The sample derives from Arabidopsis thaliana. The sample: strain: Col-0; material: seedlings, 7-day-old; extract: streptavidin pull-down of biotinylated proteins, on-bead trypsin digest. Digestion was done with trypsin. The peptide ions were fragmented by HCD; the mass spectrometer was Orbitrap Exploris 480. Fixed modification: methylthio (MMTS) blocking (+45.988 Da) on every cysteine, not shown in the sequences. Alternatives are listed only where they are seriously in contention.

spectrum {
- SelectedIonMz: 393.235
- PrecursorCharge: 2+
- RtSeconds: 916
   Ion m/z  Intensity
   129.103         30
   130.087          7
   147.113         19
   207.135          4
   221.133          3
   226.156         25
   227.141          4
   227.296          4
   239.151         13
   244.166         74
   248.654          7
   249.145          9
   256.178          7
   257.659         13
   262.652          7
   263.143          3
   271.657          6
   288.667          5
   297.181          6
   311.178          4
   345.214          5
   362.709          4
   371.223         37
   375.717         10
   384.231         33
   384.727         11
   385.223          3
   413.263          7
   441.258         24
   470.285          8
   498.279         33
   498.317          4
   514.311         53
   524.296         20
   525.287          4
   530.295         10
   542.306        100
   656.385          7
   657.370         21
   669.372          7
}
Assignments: 147.113 (y1 +K), 244.166 (y2 +P), 345.214 (y3 +T), 530.295 (y5 +GQ), 256.178 (b2 +VR), 441.258 (b4 +GQ), 221.133 (b4++), 542.306 (b5 +T), 271.657 (b5++), 129.103 (y1-H2O), 130.087 (y1-NH3), 226.156 (y2-H2O), 227.141 (y2-NH3), 669.372 (y6-NH3), 239.151 (b2-NH3), 524.296 (b5-H2O), 262.652 (b5-H2O++), 263.143 (b5-NH3++), 311.178 (b6-H2O++), 413.263 (a4), 514.311 (a5), 384.231 (precursor-H2O++), 384.727 (precursor-NH3++)
Suggested sequence: VRGQTPK (prob. 99%)
PTMs: none
Matched intensity: 72%
Cleavages seen: 4 of 6
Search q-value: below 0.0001
Protein match: Small ribosomal subunit protein eS30z/eS30y/eS30x (RPS30A, P49689)
Residues: 14-20
Neutral mass: 784.455 Da
Stretches of unproven order: V1-R2, G3-Q4